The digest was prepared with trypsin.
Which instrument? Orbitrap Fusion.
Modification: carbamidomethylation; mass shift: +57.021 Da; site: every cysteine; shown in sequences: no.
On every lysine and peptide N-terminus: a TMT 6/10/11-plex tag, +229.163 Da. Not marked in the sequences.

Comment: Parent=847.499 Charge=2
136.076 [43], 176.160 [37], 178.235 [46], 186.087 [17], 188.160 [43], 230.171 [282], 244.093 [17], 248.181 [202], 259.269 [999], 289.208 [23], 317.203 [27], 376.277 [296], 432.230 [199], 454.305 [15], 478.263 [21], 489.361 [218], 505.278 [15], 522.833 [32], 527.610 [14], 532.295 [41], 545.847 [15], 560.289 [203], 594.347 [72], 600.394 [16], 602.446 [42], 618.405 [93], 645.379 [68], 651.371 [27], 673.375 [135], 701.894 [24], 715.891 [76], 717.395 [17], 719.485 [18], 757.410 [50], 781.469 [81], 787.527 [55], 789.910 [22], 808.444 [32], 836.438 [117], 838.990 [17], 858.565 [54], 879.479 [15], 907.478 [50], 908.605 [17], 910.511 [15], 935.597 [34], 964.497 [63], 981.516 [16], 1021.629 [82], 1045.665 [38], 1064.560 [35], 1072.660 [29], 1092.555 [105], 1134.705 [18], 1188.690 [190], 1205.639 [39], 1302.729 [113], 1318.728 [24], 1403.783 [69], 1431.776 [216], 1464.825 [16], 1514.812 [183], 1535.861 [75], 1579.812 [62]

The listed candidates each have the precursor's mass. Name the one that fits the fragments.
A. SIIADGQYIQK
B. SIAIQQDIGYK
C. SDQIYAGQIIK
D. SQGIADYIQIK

Choice C, SDQIYAGQIIK. A count of matched b and y ions gives 3 for A, 3 for B, 17 for C and 6 for D.

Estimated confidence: 0.99
Matched peaks:
376.277	y1
230.171	tag ion
489.361	y2
560.289	b3
432.230	b2
673.375	b4
836.438	b5
1092.555	b8
1021.629	y7
645.379	a4
964.497	b7
787.527	y5
858.565	y6
907.478	b6
136.076	Imm-Y
602.446	y3
532.295	a3
1205.639	b9
1064.560	a8
808.444	a5
317.203	b1
1318.728	b10
289.208	a1
1134.705	y8
838.990	parent-NH3^2
879.479	a6